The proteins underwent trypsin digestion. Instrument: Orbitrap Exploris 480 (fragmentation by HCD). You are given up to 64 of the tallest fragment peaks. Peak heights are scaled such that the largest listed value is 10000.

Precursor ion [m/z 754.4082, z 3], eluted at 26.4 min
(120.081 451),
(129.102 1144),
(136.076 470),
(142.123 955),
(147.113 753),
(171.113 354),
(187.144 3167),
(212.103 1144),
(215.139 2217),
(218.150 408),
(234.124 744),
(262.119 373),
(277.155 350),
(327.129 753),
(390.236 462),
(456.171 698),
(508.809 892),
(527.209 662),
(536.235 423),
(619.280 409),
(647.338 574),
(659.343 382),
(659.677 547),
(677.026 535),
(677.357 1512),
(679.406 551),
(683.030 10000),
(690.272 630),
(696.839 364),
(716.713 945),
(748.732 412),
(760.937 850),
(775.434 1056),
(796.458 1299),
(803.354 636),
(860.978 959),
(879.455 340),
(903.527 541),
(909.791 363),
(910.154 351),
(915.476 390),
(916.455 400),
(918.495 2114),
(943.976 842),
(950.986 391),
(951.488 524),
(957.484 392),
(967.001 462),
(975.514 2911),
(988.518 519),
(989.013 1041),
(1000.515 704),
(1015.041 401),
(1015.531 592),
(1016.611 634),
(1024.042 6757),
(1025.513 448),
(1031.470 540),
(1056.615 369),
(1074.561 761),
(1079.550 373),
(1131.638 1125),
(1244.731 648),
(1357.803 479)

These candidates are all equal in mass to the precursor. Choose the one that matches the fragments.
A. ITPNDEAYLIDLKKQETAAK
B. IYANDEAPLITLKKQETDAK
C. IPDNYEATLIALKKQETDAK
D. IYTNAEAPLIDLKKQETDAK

It is A, ITPNDEAYLIDLKKQETAAK.

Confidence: 0.99
Peak labels:
129.102	y1-H2O
136.076	Imm-Y
147.113	y1
187.144	a2
212.103	int PN
215.139	b2
218.150	y2
277.155	int YL
327.129	int PND
390.236	y4
456.171	int PNDE
508.809	y9^2
527.209	int PNDEA
647.338	y6
679.406	y12^2
683.030	y18^3
690.272	int PNDEAY
716.713	y19^3
748.732	prec-NH3^3
760.937	y13^2
775.434	y7
796.458	y14^2
860.978	y15^2
903.527	y8
918.495	y16^2
967.001	y17-NH3^2
975.514	y17^2
1015.041	y18-H2O^2
1015.531	y18-NH3^2
1016.611	y9
1024.042	y18^2
1074.561	y19^2
1131.638	y10
1244.731	y11
1357.803	y12